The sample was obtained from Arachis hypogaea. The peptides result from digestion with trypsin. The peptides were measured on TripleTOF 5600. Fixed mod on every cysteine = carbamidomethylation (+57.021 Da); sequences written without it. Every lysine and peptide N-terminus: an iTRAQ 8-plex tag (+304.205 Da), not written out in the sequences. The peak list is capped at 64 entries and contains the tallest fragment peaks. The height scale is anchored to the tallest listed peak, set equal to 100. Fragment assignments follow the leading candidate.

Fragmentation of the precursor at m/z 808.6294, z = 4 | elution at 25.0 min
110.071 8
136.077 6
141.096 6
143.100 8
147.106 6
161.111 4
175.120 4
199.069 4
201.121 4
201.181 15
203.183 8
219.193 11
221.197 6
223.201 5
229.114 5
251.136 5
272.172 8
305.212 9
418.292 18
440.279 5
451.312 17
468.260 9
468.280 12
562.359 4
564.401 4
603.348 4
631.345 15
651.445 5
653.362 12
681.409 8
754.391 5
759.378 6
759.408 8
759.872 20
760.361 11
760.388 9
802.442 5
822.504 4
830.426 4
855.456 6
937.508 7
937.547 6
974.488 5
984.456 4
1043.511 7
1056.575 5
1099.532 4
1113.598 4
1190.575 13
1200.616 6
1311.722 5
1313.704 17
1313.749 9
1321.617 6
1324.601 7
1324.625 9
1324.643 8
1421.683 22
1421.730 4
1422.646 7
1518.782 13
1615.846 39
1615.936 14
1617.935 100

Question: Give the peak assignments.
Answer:
y1 +R: 175.120
y2 +P: 272.172
y5 +PFH: 653.362
y6 +T: 754.391
y7 +T: 855.456
y9 +DE: 1099.532
y11 +PQ: 1324.625
y12 +P: 1421.683
y13++ +P: 759.872
b1 +Y: 468.280
b2 +Y: 631.345
b3 +Q: 759.408
b4 +A: 830.426
b6 +GS: 974.488
b8 +SE: 1190.575
b9 +M: 1321.617
b7-H2O: 1043.511
a1: 440.279
a2: 603.348
a4: 802.442
immonium H: 110.071
immonium Y: 136.077

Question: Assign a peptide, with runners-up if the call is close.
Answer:
- YYQAGSSEMFGSTPPPQDETTPFHPR | 0.99

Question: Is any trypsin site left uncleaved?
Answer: There are none.

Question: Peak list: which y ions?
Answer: y1, y2, y5, y6, y7, y9, y11, y12 and y13.